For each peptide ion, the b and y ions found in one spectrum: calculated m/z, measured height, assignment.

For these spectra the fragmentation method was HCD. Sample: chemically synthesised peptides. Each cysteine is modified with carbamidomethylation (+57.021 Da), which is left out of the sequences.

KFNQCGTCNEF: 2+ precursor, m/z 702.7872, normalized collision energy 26
166.0863	17	y1
276.1707	8	b2
295.1288	6	y2
390.2136	9	b3
409.1718	7	y3
418.6896	5	b7(2+)
518.2722	14	b4
555.7264	11	b9(2+)
569.2025	8	y4
620.2477	100	b10(2+)
670.2501	2	y5
678.3028	20	b5
727.2715	3	y6
735.3243	10	b6
836.3719	29	b7
887.3022	8	y7
996.4026	26	b8
1015.3608	3	y8
1110.4456	22	b9
1129.4037	2	y9
1239.4882	11	b10

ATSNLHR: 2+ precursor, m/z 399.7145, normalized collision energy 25
173.0921	23	b2
175.1190	18	y1
270.1561	4	y4(2+)
312.1779	19	y2
313.6721	36	y5(2+)
364.1959	39	y6(2+)
374.1670	3	b4
425.2619	14	y3
487.2511	1	b5
539.3049	22	y4
624.3100	3	b6
626.3369	100	y5
727.3846	11	y6

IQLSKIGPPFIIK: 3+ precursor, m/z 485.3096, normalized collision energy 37
147.1128	51	y1
187.1441	2	y3(2+)
242.1499	66	b2
260.1969	41	y2
309.2047	1	y5(2+)
355.2340	6	b3
357.7311	7	y6(2+)
373.2809	17	y3
386.2418	5	y7(2+)
506.8313	9	y9(2+)
520.3494	7	y4
550.3474	5	y10(2+)
570.3610	4	b5
606.8893	2	y11(2+)
617.4021	33	y5
683.4450	1	b6
714.4549	63	y6
740.4665	2	b7
771.4763	100	y7
884.5604	47	y8
1012.6553	7	y9
1081.6405	4	b10
1099.6874	13	y10

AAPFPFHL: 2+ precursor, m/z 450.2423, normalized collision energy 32
132.1019	9	y1
143.0815	18	b2
269.1608	74	y2
379.2052	24	y6(2+)
416.2292	15	y3
513.2820	100	y4
660.3504	35	y5
757.4032	12	y6